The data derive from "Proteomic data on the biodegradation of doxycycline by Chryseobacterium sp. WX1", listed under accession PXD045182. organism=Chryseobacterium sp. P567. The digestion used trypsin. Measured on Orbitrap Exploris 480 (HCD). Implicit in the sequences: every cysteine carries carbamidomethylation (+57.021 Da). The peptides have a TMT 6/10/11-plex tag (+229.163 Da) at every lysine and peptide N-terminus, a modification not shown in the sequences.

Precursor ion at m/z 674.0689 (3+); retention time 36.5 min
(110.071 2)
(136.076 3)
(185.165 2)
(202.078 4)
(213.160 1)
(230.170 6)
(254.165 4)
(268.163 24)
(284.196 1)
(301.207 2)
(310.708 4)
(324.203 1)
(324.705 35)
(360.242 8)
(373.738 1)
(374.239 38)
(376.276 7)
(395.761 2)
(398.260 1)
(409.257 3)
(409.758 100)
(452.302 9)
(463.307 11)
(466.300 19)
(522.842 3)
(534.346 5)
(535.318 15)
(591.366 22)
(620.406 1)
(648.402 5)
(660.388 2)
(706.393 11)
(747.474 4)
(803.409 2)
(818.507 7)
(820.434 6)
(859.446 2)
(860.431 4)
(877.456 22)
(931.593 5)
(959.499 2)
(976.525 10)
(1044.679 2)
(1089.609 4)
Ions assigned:
376.276 y1
463.307 y2
534.346 y3
591.366 y4
706.393 y5
820.434 y6
877.456 y7
976.525 y8
1089.609 y9
301.207 b1
398.260 b2
535.318 b3
268.163 b3^2
648.402 b4
324.705 b4^2
747.474 b5
374.239 b5^2
818.507 b6
409.758 b6^2
931.593 b7
466.300 b7^2
1044.679 b8
522.842 b8^2
803.409 y6-NH3
859.446 y7-H2O
860.431 y7-NH3
959.499 y8-NH3
620.406 a4
185.165 int. LV-CO
213.160 int. LV
284.196 int. LVA
110.071 imm. H
230.170 cleaved tag
Best hit: APHLVAILVGNN(+0.98)GASK
Probability: 0.99
Modified residues: deamidation on N12; Molecular formula: C85[13C]8H156N22[15N]2O25; Theoretical neutral mass: 2019.1883 Da; Precursor mass error: -1.7 ppm; Intensity explained: 90%; Bonds covered: 15 of 15; Observed mass: 2019.185 Da; Stretches of unproven order: none